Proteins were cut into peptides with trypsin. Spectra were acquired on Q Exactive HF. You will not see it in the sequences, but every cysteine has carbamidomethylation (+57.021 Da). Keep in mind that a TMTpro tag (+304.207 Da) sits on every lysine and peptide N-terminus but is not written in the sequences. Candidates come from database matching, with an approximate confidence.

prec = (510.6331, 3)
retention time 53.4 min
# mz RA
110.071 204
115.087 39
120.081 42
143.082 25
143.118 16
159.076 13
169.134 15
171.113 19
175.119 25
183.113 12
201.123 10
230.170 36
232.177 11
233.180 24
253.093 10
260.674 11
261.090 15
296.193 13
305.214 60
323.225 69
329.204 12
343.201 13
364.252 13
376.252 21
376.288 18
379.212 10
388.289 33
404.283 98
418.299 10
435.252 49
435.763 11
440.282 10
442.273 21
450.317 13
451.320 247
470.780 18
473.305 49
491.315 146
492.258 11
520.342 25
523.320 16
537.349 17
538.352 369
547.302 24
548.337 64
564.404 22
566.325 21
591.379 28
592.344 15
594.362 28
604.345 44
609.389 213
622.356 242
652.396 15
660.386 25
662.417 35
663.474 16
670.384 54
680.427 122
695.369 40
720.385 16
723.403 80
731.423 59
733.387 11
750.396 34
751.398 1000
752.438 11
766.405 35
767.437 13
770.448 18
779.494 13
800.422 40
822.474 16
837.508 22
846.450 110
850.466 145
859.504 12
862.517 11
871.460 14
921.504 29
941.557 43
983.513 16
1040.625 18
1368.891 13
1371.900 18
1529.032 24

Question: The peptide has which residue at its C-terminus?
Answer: Lysine, i.e. K.

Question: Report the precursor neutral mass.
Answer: The value is 1528.877 Da, the product of (m/z − 1.00728) and 3.

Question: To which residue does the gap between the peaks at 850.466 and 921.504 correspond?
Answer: That is a gap of 71.038, so it matches alanine (A) (residue mass 71.037).

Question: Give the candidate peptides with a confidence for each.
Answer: VSMEVAASK
Probability: 99%
Alternatives: n/a

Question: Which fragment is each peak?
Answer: [(451.320, "y(1)"), (538.352, "y(2)"), (609.389, "y(3)"), (680.427, "y(4)"), (779.494, "y(5)"), (404.283, "b(1)"), (491.315, "b(2)"), (622.356, "b(3)"), (751.398, "b(4)"), (850.466, "b(5)"), (921.504, "b(6)"), (520.342, "y(2)-H2O"), (260.674, "y(2)-H2O++"), (591.379, "y(3)-H2O"), (296.193, "y(3)-H2O++"), (662.417, "y(4)-H2O"), (473.305, "b(2)-H2O"), (604.345, "b(3)-H2O"), (733.387, "b(4)-H2O"), (376.288, "a(1)"), (594.362, "a(3)"), (723.403, "a(4)"), (822.474, "a(5)"), (115.087, "internal-AA-CO"), (143.082, "internal-AA"), (143.118, "internal-VA-CO"), (159.076, "internal-AS"), (171.113, "internal-VA"), (261.090, "internal-ME"), (305.214, "whole tag")]